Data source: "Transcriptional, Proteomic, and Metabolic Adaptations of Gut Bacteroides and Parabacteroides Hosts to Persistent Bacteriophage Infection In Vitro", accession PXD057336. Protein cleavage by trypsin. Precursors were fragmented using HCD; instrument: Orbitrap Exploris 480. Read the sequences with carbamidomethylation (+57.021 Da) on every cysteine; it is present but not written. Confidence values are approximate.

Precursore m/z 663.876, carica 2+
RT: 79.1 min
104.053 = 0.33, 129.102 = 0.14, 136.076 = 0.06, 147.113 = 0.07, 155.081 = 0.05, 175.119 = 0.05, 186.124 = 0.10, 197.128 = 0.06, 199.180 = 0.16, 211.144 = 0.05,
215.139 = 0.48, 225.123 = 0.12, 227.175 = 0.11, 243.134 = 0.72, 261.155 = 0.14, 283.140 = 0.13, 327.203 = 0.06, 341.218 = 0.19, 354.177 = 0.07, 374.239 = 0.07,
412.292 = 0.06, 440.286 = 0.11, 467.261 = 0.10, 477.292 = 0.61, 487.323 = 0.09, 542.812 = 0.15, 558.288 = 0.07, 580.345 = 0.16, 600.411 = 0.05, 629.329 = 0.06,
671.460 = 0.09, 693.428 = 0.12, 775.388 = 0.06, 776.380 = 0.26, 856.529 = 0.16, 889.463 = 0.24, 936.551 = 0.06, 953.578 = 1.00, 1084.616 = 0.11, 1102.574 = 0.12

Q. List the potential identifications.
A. ELMPGQALLINK
Confidence: very high

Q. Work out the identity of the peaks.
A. 953.578 -> y9; 243.134 -> b2; 477.292 -> y9++; 215.139 -> a2; 104.053 -> M immonium; 856.529 -> y8; 580.345 -> PGQALL internal; 542.812 -> y10++; 261.155 -> y2; 129.102 -> y1-H2O; 283.140 -> PGQ internal; 225.123 -> b2-H2O; 1084.616 -> y10; 467.261 -> PGQAL internal; 487.323 -> y4; 147.113 -> y1; 354.177 -> PGQA internal; 374.239 -> y3; 936.551 -> y9-NH3; 600.411 -> y5; 155.081 -> PG internal
Looks chimeric with: IINVLGSDGKLAE/2 at m/z 664.87, with 227.175 -> b2; 341.218 -> b3; 440.286 -> b4; 776.380 -> y8; 889.463 -> y9; 1102.574 -> y11